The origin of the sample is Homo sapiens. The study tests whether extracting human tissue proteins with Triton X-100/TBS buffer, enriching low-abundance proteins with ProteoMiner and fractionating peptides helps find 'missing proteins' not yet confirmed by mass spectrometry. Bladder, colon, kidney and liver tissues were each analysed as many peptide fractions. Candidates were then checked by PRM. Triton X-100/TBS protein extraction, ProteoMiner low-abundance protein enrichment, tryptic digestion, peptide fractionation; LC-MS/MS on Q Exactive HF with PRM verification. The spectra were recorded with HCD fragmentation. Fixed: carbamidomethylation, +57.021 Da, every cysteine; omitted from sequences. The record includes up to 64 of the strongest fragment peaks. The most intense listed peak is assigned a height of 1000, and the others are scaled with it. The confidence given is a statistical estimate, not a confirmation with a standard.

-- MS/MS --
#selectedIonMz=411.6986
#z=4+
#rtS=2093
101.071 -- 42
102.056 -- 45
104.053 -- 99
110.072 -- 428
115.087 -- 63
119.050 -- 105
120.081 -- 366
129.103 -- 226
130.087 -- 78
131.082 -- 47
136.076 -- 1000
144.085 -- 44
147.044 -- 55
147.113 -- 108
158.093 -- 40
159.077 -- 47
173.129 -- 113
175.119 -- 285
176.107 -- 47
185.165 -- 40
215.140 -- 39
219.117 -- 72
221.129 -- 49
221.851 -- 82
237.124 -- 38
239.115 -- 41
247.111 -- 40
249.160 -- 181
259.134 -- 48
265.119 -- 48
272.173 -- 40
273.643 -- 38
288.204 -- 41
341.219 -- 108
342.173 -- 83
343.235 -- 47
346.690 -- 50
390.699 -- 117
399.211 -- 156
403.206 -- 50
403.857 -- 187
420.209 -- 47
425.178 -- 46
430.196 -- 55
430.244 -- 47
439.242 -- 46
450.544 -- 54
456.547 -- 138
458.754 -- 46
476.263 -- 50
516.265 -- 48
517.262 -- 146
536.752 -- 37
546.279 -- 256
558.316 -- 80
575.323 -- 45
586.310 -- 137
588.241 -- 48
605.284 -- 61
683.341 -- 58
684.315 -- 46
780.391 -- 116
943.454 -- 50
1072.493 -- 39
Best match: YIGTHEYPHFSHR
Confidence: very strong, 99%
PTMs: none; Calculated mass: 1642.7641 Da; Precursor error: +0.7 ppm; Backbone bonds with an ion: 9 of 12; Protein match: 2'-5'-oligoadenylate synthase 1 (OAS1, P00973); Taxon: Homo sapiens; Observed mass: 1642.765 Da
Ion assignments:
102.056 → immonium E
110.072 → immonium H
120.081 → immonium F
131.082 → GT-CO internal
136.076 → immonium Y
158.093 → y1-NH3
159.077 → GT internal
175.119 → y1
239.115 → TH internal
249.160 → a2
273.643 → y4++
342.173 → y5++
390.699 → y6++
399.211 → y3
403.857 → y9+++
425.178 → GTHE internal
456.547 → y11+++
536.752 → y8++
546.279 → y4
605.284 → y9++
683.341 → y5
684.315 → y11++
780.391 → y6
943.454 → y7
1072.493 → y8